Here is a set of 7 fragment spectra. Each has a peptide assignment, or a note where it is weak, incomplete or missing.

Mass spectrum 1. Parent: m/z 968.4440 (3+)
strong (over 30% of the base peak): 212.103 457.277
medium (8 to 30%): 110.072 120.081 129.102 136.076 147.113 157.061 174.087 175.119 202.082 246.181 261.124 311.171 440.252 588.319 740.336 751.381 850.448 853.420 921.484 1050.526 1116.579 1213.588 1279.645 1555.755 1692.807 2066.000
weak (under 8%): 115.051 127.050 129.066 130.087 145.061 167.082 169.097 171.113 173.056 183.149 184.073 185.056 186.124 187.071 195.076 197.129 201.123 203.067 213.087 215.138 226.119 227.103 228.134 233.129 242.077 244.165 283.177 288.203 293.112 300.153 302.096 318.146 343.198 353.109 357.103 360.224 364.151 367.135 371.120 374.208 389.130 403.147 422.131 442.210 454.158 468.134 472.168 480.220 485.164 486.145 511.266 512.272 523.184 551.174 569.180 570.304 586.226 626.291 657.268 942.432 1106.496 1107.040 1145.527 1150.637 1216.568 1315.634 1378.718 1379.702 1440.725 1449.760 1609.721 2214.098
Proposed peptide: NSN(deam)GETSFPYLHDNIYEAVYMPNVK
How sure: 90%
Error: -0.6 ppm
Explained intensity: 76%
Neutral mass: 2902.310 Da
Peak annotations:
110.07 → H immonium
120.08 → F immonium
129.10 → y1-H2O
130.09 → y1-NH3
136.08 → Y immonium
145.06 → int N(deam)G-CO
147.11 → y1
171.11 → int AV
173.06 → int N(deam)G
174.09 → a2
184.07 → b2-H2O
185.06 → b2-NH3
187.07 → int GE
202.08 → b2
203.07 → int SN(deam)
212.10 → int PN
228.13 → int NI
233.13 → int PY-CO
246.18 → y2
261.12 → int PY
293.11 → int YE
300.15 → int EAV
302.10 → int N(deam)GE
311.17 → int PNV
343.20 → y3-NH3
357.10 → b4-NH3
360.22 → y3
364.15 → int YEA
367.14 → int HDN
374.21 → int PYL
389.13 → int SN(deam)GE
403.15 → int N(deam)GET
440.25 → y4-NH3
442.21 → int MPNV
457.28 → y4
480.22 → int LHDN
485.16 → b5-H2O
486.15 → b5-NH3
511.27 → int PYLH
588.32 → y5
626.29 → int PYLHD
740.34 → int PYLHDN
751.38 → y6
850.45 → y7
921.48 → y8
1050.53 → y9
1107.04 → y18²⁺
1213.59 → y10
1440.73 → y12
1555.76 → y13
1692.81 → y14
2066.00 → y17

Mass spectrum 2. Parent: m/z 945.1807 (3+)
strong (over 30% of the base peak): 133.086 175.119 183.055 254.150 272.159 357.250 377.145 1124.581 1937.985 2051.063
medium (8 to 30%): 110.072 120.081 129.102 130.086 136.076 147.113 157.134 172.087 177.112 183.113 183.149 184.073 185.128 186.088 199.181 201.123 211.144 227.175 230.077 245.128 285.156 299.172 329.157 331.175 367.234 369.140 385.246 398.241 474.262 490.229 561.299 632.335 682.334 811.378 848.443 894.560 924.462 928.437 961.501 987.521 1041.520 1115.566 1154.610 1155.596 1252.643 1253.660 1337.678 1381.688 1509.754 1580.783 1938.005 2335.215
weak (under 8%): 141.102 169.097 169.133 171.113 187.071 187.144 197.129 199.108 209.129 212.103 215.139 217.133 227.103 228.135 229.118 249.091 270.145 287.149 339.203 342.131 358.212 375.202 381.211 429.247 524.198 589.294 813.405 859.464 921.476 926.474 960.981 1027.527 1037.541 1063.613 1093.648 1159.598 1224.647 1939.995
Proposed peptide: LSAIIGQVLPFLAQEHQQQVASAVER picked at isotope +1
How sure: 95%
Explained intensity: 42%
Neutral mass: 2832.520 Da (M+1 peak)
Peak annotations:
110.07 → H immonium
120.08 → F immonium
175.12 → y1
183.11 → b2-H2O
201.12 → b2
254.15 → b3-H2O
272.16 → b3
285.16 → int GQV
299.17 → int IGQ
357.25 → a4
358.21 → int LPF
367.23 → b4-H2O
385.25 → b4
398.24 → int IGQV
429.25 → int PFLA
474.26 → y4
561.30 → y5
632.34 → y6
682.33 → y12-H2O²⁺
859.46 → y8
960.98 → y17-NH3²⁺
987.52 → y9
1115.57 → y10
1159.60 → y21-NH3²⁺
1224.65 → y22²⁺
1252.64 → y11
1381.69 → y12
1509.75 → y13
1580.78 → y14
1937.99 → y17
2051.06 → y18
2335.22 → y21

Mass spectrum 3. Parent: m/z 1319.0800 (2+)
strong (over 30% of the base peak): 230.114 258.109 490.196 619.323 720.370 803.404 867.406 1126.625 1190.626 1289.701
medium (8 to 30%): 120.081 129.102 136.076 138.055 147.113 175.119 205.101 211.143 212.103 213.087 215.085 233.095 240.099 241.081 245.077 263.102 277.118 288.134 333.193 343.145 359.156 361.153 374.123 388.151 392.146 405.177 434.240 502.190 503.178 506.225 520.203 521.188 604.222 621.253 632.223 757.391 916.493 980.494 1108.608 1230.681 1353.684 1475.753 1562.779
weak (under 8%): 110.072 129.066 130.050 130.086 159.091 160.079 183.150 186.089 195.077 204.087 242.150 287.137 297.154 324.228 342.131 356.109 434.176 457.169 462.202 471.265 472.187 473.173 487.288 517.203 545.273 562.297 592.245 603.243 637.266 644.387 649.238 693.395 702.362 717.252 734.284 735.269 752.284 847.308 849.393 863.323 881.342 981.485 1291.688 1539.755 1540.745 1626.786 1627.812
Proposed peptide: MTQEFDEESGEYPLIM(ox)TGQTWK picked at isotope +1
How sure: 99%
Explained intensity: 79%
Neutral mass: 2636.145 Da (M+1 peak)
Peak annotations:
120.08 → F immonium
129.10 → y1-H2O
130.09 → y1-NH3
136.08 → Y immonium
147.11 → y1
159.09 → W immonium
183.15 → int PL-CO
186.09 → int GQ
205.10 → a2
211.14 → int PL
212.10 → int TQ-H2O
215.09 → b2-H2O
230.11 → int TQ
233.10 → b2
240.10 → int QE-H2O
245.08 → int DE
258.11 → int QE
263.10 → int FD
277.12 → int EF
287.14 → int TGQ
288.13 → int TW
324.23 → int PLI
333.19 → y2
343.15 → b3-H2O
359.16 → int TQE
361.15 → b3
392.15 → int EFD
405.18 → int QEF
434.24 → y3
462.20 → a4
471.27 → int PLIM(ox)
472.19 → b4-H2O
473.17 → b4-NH3
487.29 → int YPLI
490.20 → b4
506.23 → int TQEF
520.20 → int QEFD
521.19 → int EFDE
545.27 → y4-NH3
562.30 → y4
619.32 → y5
637.27 → b5
702.36 → y6-H2O
720.37 → y6
734.28 → b6-H2O
735.27 → b6-NH3
752.28 → b6
803.40 → y7-CH4SO
849.39 → y7-H2O
863.32 → b7-H2O
867.41 → y7
881.34 → b7
916.49 → y8-CH4SO
980.49 → y8
1126.63 → y10-CH4SO
1190.63 → y10
1353.68 → y11
1475.75 → y13-CH4SO
1539.76 → y13
1540.75 → y13 isotope
1562.78 → y14-CH4SO
1626.79 → y14

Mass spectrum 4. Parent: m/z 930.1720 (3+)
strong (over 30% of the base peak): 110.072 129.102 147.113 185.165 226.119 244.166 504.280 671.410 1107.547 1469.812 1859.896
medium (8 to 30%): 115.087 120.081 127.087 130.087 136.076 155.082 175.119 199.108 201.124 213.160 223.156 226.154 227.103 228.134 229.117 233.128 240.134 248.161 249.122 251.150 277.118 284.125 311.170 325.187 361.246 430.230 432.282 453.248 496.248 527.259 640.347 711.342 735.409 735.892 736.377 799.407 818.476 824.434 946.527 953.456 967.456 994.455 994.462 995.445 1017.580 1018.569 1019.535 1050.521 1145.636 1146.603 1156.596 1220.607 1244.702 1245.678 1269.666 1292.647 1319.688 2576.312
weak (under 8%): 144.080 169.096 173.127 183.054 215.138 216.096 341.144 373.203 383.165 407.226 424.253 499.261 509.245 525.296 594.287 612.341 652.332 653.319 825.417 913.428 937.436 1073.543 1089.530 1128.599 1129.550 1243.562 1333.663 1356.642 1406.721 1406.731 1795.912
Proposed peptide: VIGPEGGTISSAHIPQVQAQFPAAALTK
How sure: 90%
Error: +0.8 ppm
Explained intensity: 39%
Neutral mass: 2787.494 Da
Peak annotations:
110.07 → H immonium
120.08 → F immonium
129.10 → y1-H2O
130.09 → y1-NH3
147.11 → y1
185.17 → a2
213.16 → b2
216.10 → int GGT
240.13 → int PAA
248.16 → y2
284.13 → int GPE
311.17 → int PAAA
325.19 → int PQV
341.14 → int GPEG
361.25 → y3
383.17 → int SSAH
424.25 → int PAAAL
432.28 → y4
453.25 → int PQVQ
671.41 → y7
735.41 → y14²⁺
818.48 → y8
946.53 → y9
1017.58 → y10
1128.60 → y11-NH3
1145.64 → y11
1244.70 → y12
1319.69 → b14
1469.81 → y14

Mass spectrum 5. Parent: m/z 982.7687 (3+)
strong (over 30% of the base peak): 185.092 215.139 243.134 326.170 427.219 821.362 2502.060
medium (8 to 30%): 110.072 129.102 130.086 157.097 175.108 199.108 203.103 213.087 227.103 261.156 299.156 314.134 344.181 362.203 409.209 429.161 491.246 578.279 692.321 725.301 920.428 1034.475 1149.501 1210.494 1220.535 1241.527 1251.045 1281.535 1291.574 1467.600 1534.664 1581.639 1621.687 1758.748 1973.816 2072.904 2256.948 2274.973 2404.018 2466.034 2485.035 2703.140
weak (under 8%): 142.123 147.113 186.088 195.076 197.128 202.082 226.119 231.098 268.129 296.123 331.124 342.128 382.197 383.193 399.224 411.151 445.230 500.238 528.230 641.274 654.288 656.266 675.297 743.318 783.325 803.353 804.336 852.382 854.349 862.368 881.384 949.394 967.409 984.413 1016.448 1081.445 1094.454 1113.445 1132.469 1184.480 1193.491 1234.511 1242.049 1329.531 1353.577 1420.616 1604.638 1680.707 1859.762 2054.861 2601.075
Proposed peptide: LETTPESDVNTHSNEAADNVENSETNK picked at isotope +1
How sure: 99%
Explained intensity: 71%
Neutral mass: 2945.284 Da (M+1 peak)
Peak annotations:
110.07 → H immonium
129.10 → y1-H2O
130.09 → y1-NH3
147.11 → y1
175.11 → int TT-CO
185.09 → int TT-H2O
199.11 → int TP
202.08 → int SN
203.10 → int TT
213.09 → int ET-H2O
215.14 → a2
227.10 → int PE
231.10 → int ET
243.13 → b2
261.16 → y2
296.12 → int PES-H2O
314.13 → int PES
326.17 → b3-H2O
331.12 → int SNE
344.18 → b3
362.20 → y3
427.22 → b4-H2O
429.16 → int PESD
445.23 → b4
491.25 → y4
528.23 → int PESDV
578.28 → y5
654.29 → b12-NH3²⁺
675.30 → y6-NH3
692.32 → y6
803.35 → y7-H2O
804.34 → y7-NH3
821.36 → y7
920.43 → y8
1034.48 → y9
1132.47 → y10-NH3
1149.50 → y10
1193.49 → y22-H2O²⁺
1220.54 → y11
1251.05 → y23²⁺
1291.57 → y12
1420.62 → y13
1534.66 → y14
1621.69 → y15
1758.75 → y16
2072.90 → y19
2256.95 → y21-H2O
2274.97 → y21
2404.02 → y22
2703.14 → y25

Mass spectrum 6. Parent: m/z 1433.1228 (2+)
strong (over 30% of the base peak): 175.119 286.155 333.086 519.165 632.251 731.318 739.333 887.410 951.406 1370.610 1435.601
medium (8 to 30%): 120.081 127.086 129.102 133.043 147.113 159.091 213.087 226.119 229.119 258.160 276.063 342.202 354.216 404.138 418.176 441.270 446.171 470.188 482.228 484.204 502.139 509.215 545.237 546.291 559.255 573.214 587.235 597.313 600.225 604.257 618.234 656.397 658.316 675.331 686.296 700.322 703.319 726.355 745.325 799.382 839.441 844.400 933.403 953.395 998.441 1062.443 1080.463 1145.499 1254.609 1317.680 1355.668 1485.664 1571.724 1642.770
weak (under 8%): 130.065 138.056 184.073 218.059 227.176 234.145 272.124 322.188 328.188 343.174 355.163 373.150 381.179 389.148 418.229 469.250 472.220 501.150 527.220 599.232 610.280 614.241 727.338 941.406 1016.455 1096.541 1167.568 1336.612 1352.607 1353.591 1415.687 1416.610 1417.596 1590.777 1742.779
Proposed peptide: VWGC(cam)DIIVDWADPQEEPDEQTM(ox)SK picked at isotope +1
How sure: 85%
Alternatives: VWGC(cam)DIIVDWADPQ(deam)EEPDEQTM(ox)SK 15%
Explained intensity: 56%
Neutral mass: 2864.231 Da (M+1 peak)
Peak annotations, assuming the first:
129.10 → y1-H2O
133.04 → C(cam) immonium
147.11 → y1
159.09 → W immonium
234.15 → y2
258.16 → a2
286.16 → b2
328.19 → int IVD
333.09 → int GC(cam)D
342.20 → int DII
343.17 → b3
355.16 → int PQE
373.15 → int DWA
381.18 → y3
389.15 → int C(cam)DI
404.14 → int WGC(cam)
418.23 → y4-CH4SO
441.27 → int DIIV
446.17 → int GC(cam)DI
470.19 → int DPQE
472.22 → int VDWA
482.23 → y4
484.20 → int PQEE
519.17 → int WGC(cam)D
546.29 → y5-CH4SO
600.23 → b5-H2O
610.28 → y5
618.23 → b5
675.33 → y6-CH4SO
703.32 → a6
731.32 → b6
739.33 → y6
844.40 → b7
887.41 → y8-CH4SO
933.40 → y8-H2O
951.41 → y8
1016.46 → y9-CH4SO
1062.44 → y9-H2O
1080.46 → y9
1145.50 → y10-CH4SO
1370.61 → y12-CH4SO
1416.61 → y12-H2O
1417.60 → y12-NH3

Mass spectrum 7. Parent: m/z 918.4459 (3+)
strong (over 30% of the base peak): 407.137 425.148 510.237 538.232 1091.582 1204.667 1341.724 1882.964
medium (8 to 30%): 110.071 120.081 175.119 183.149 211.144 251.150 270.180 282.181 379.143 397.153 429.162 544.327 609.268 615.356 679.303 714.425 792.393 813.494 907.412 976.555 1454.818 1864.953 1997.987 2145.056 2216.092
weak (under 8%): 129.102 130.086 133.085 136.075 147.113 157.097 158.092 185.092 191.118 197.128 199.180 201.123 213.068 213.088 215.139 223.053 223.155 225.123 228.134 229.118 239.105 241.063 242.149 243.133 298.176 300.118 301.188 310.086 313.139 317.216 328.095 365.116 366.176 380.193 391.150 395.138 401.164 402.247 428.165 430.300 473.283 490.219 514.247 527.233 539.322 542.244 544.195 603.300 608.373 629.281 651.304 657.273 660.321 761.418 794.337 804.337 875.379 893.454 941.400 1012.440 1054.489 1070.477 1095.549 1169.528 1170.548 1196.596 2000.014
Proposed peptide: C(pyrocam)PSPLAFDPSDELHLDYVVAAANLR
How sure: 75%
Neutral mass: 2752.316 Da
Peak annotations:
110.07 → H immonium
120.08 → F immonium
136.08 → Y immonium
157.10 → int PS-CO
158.09 → y1-NH3
175.12 → y1
183.15 → int PL-CO
185.09 → int PS
201.12 → int LD-CO
211.14 → int PL
213.07 → a2
213.09 → int DP
215.14 → int EL-CO
223.05 → b2-H2O
223.16 → int LH-CO
225.12 → int EL-H2O
228.13 → int NL
229.12 → int LD
241.06 → b2
242.15 → int VAA
243.13 → int EL
251.15 → int LH
270.18 → int VVA
282.18 → int PLA
298.18 → int SPL
300.12 → int DPS
310.09 → b3-H2O
328.10 → b3
366.18 → int HLD
380.19 → int ELH
397.15 → a4
402.25 → y3
407.14 → b4-H2O
425.15 → b4
429.16 → int PSDE
473.28 → y4
510.24 → a5
538.23 → b5
542.24 → int PSDEL
609.27 → b6
615.36 → y6
679.30 → int PSDELH
714.43 → y7
813.49 → y8
893.45 → y16²⁺
976.56 → y9
1091.58 → y10
1204.67 → y11
1341.72 → y12
1454.82 → y13
1864.95 → y17-H2O
1882.96 → y17
1997.99 → y18
2145.06 → y19
2216.09 → y20

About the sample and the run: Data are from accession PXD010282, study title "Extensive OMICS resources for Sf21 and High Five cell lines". Species listed for the study: Spodoptera frugiperda and Trichoplusia ni. Protein cleavage by trypsin. Fragment peaks have been charge-reduced to 1+ wherever their charge could be determined.